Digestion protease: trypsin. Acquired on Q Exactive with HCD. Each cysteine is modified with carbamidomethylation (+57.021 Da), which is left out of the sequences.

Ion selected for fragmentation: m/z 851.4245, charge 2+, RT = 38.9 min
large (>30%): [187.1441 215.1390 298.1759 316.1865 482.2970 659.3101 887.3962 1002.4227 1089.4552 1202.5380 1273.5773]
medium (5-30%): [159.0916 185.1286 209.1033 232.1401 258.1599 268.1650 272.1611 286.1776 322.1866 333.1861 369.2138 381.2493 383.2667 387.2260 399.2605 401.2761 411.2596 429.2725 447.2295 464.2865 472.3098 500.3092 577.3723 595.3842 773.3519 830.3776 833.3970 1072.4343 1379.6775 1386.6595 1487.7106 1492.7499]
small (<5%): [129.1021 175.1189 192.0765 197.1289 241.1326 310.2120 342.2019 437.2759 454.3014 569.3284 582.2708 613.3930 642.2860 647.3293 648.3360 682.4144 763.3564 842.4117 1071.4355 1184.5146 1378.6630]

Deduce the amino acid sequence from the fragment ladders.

Precursor m/z 851.4245 at 2+ works out to 1700.834 Da neutral mass.

Series: y; read from: C-terminus; start: water plus a proton (19.018):
y1 175.1189: +156.1011 = R
y2 232.1401: +57.0212 = G
y3 333.1861: +101.0460 = T
y4 447.2295: +114.0434 = N
y6 659.3101: +212.0806 = perhaps D + P (order unknown)
y7 773.3519: +114.0418 = N
y8 830.3776: +57.0257 = G
y9 887.3962: +57.0186 = G
y10 1002.4227: +115.0265 = D
y11 1089.4552: +87.0325 = S
y12 1202.5380: +113.0828 = L/I
y13 1273.5773: +71.0393 = A
y14 1386.6595: +113.0822 = L/I
y15 1487.7106: +101.0511 = T
From the last y ion to the whole peptide (MH+): 214.13 = perhaps L/I + T (order unknown)

b-ion ladder, read starting at the N-terminus, from a single proton (1.007):
b2 215.1390: +214.1317 = perhaps L/I + T (order unknown)
b3 316.1865: +101.0475 = T
b4 429.2725: +113.0860 = L/I
b5 500.3092: +71.0367 = A
b6 613.3930: +113.0838 = L/I

Partial sequence: <214.1317>TLALSDGGN<212.0806>NTGR. Leu and Ile weigh the same, so both are written L.

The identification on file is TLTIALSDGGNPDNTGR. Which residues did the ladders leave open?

TL weighs 214.132, for the gap of 214.1317.
PD weighs 212.080, for the gap of 212.0806.
Peptide mass: 1700.833 Da (calculated).

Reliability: 0.99
Identified fragments: 175.1189 is y1, 185.1286 is internal IA, 187.1441 is a2, 197.1289 is b2-H2O, 215.1390 is b2, 232.1401 is y2, 268.1650 is internal TIA-H2O, 272.1611 is internal ALS, 286.1776 is internal TIA, 298.1759 is b3-H2O, 316.1865 is b3, 333.1861 is y3, 399.2605 is internal LTIA, 401.2761 is a4, 411.2596 is b4-H2O, 429.2725 is b4, 447.2295 is y4, 472.3098 is a5, 482.2970 is b5-H2O, 500.3092 is b5, 595.3842 is b6-H2O, 613.3930 is b6, 642.2860 is y6-NH3, 659.3101 is y6, 682.4144 is b7-H2O, 773.3519 is y7, 830.3776 is y8, 842.4117 is p-H2O++, 887.3962 is y9, 1002.4227 is y10, 1071.4355 is y11-H2O, 1072.4343 is y11-NH3, 1089.4552 is y11, 1202.5380 is y12, 1273.5773 is y13, 1386.6595 is y14, 1487.7106 is y15